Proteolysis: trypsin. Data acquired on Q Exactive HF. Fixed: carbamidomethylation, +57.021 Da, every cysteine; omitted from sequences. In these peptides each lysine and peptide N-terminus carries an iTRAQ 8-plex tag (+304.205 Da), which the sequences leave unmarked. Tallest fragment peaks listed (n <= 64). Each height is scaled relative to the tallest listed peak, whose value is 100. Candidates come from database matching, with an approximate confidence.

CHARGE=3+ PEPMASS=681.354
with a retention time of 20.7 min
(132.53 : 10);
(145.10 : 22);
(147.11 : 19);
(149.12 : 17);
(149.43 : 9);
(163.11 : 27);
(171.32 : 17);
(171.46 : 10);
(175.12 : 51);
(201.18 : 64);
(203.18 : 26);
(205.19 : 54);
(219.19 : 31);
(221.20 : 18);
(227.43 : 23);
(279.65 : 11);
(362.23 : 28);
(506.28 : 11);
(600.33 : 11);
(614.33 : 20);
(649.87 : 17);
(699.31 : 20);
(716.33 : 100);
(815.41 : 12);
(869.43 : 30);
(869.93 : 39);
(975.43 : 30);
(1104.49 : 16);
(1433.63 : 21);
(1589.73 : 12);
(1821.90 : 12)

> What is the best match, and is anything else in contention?
#1 GSGKECVPNSNER | firm, 99%

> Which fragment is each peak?
y1 175.12, b1 362.23, b3 506.28, b6++ 614.33, y6-NH3 699.31, y6 716.33, y7 815.41, y8 975.43, y9 1104.49

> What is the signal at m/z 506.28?
That peak, m/z 506.28, is b3: the first 3 residues (GSG), charge 1+.

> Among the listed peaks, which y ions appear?
y1, y6, y7, y8 and y9.

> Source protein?
Serotransferrin (A0A8C2P2V7), residues 528 to 540; the same sequence is also encoded elsewhere (other genes: 2).